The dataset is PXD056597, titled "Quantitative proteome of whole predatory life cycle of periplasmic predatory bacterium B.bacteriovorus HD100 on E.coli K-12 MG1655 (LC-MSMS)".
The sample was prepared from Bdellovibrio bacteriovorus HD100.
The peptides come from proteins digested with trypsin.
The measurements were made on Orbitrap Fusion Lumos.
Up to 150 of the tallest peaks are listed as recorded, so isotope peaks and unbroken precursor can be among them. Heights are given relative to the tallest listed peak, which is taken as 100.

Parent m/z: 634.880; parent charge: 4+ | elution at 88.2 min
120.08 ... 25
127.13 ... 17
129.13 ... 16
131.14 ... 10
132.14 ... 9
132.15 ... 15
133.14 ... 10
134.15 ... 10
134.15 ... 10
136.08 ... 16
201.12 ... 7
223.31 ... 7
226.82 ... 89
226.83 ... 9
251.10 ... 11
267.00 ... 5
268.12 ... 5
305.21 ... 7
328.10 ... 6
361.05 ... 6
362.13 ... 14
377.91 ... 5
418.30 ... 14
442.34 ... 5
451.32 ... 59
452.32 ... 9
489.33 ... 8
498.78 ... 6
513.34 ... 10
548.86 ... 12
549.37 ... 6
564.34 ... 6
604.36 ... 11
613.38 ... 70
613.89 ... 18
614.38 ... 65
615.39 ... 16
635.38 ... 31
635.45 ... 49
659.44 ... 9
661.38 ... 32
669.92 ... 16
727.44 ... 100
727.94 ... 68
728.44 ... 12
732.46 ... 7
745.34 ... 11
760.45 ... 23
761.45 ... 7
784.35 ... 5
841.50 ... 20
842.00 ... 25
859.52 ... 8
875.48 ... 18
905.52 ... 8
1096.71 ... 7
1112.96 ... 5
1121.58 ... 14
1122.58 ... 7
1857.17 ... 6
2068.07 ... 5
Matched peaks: {"451.32": "y1", "418.30": "b1", "513.34": "b7 2+", "1096.71": "b8", "548.86": "b8 2+", "613.38": "b9 2+", "669.92": "b10 2+", "727.44": "b11 2+", "841.50": "b13 2+", "905.52": "b14 2+", "875.48": "y13-NH3 2+", "136.08": "imm. Y", "305.21": "cleaved tag", "127.13": "reporter ion", "129.13": "reporter ion", "131.14": "reporter ion", "132.14": "reporter ion", "132.15": "reporter ion", "133.14": "reporter ion", "134.15": "reporter ion", "134.15": "reporter ion", "452.32": "y1 13C", "549.37": "b8 2+ 13C", "613.89": "b9 2+ 13C", "727.94": "b11 2+ 13C", "728.44": "b11 2+ 13C2", "842.00": "b13 2+ 13C"}
Peptide matches: {"(+304.21)-IRVPAALAELDLDQLYK(+304.21)": "99%"}
Theoretical neutral mass: 2535.4922 Da; Source protein: Phenylalanine--tRNA ligase beta subunit (pheT, Q6MMJ1); Protein's organism: Bdellovibrio bacteriovorus; Precursor neutral mass: 2535.491 Da; Order not fixed by the main ion series: R2-L7, L12-D13, L15-Y16